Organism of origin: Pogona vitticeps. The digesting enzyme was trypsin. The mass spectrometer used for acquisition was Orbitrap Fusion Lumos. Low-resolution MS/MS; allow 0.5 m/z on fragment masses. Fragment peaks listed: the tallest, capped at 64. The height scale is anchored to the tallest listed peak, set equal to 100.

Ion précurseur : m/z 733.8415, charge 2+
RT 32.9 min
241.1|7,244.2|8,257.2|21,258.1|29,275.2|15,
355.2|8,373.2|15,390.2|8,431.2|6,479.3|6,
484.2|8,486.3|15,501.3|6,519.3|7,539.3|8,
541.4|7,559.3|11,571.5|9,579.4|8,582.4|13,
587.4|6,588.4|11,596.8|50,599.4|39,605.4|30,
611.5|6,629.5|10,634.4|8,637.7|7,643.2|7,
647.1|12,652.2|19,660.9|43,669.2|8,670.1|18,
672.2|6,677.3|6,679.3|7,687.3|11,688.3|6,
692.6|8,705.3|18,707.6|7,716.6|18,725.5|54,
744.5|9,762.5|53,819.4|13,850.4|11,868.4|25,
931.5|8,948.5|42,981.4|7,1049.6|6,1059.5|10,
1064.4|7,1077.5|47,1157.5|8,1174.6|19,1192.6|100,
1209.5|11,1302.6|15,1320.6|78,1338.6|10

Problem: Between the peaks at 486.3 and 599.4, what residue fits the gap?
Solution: The distance between the peaks is 113.1, which fits the residue mass of leucine or isoleucine (L/I), 113.1.

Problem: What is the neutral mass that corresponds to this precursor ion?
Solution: Mass (neutral) 1465.668 Da, computed as (m/z − 1.00728) × 2.

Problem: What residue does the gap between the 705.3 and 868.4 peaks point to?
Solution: The step is 163.1; tyrosine (Y) has residue mass 163.1 and matches it.

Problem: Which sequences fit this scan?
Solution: KKNDIYGEEDQQ, probability 99%

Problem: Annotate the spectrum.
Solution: 275.2: y2 | 390.2: y3 | 519.3: y4 | 705.3: y6 | 868.4: y7 | 981.4: y8 | 1338.6: y11 | 670.1: y11^2+ | 486.3: b4 | 599.4: b5 | 762.5: b6 | 819.4: b7 | 948.5: b8 | 1077.5: b9 | 539.3: b9^2+ | 1192.6: b10 | 596.8: b10^2+ | 1320.6: b11 | 258.1: y2-17 | 373.2: y3-17 | 501.3: y4-18 | 687.3: y6-18 | 850.4: y7-18 | 582.4: b5-17 | 744.5: b6-18 | 931.5: b8-17 | 1059.5: b9-18 | 1174.6: b10-18 | 1302.6: b11-18 | 571.5: a5 | 1049.6: a9 | 257.2: b2 or y2-18 | 660.9: b11^2+ or y11-18^2+

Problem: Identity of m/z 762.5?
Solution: That peak, m/z 762.5, is b6: the first 6 residues (KKNDIY), charge 1+.